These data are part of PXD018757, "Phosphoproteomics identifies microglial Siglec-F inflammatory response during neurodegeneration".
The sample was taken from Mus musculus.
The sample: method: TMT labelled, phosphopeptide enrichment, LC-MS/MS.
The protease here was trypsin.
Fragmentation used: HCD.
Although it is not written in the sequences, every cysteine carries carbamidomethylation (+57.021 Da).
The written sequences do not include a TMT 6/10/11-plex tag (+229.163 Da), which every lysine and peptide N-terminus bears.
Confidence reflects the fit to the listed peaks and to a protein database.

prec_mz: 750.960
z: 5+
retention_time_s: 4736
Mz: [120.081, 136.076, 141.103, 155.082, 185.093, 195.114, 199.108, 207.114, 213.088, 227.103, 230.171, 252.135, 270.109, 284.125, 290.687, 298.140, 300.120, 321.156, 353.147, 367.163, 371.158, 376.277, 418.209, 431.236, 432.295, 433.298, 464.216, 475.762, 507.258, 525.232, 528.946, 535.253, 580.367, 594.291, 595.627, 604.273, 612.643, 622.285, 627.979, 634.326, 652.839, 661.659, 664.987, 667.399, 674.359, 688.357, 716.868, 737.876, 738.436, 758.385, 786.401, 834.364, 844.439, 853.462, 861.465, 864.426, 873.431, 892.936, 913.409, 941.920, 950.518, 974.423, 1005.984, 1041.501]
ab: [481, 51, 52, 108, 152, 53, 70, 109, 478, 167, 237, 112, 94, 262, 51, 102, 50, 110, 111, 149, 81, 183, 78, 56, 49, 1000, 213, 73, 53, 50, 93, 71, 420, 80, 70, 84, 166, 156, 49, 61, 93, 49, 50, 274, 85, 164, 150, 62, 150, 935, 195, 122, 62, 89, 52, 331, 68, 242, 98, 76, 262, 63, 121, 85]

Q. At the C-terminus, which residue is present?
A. Lysine, symbol K.

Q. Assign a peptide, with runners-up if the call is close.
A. SSTEARPGTSTAGT[Phospho]PDGPEAPPGPDASPDASFGK
Probability: 99%

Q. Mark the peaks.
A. y1 +K at 376.277, y2 +G at 433.298, y3 +F at 580.367, y3^2 at 290.687, y4 +S at 667.399, y5 +A at 738.436, y6 +D at 853.462, y7 +P at 950.518, y7^2 at 475.762, y13^2 at 737.876, y14^2 +P at 786.401, b4 at 634.326, b6 +AR at 861.465, b6^2 at 431.236, b11^2 at 652.839, b12^2 +A at 688.357, b13^2 +G at 716.868, b16^2 +T[Phospho]PD at 913.409, b17^2 +G at 941.920, b6-NH3 at 844.439, b14-H3PO4^2 at 758.385, b16-H3PO4^2 at 864.426, b17-H3PO4^2 at 892.936, b19-H3PO4^2 at 1005.984, b20-H3PO4^2 at 1041.501, int. PG at 155.082, int. SP at 185.093, int. PP at 195.114, int. PE-CO at 199.108, int. PD at 213.088, int. PE at 227.103, int. PPG at 252.135, int. PDG at 270.109, int. GPE at 284.125, int. PEA at 298.140, int. SPD at 300.120, int. PDGP at 367.163, int. PDAS at 371.158, int. PPGPD at 464.216, int. PGPDAS at 525.232, int. PPGPDA at 535.253, imm. F at 120.081, tag ion at 230.171

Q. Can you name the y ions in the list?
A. y1, y2, y3, y4, y5, y6, y7, y13 and y14.

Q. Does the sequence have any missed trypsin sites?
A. Zero missed sites.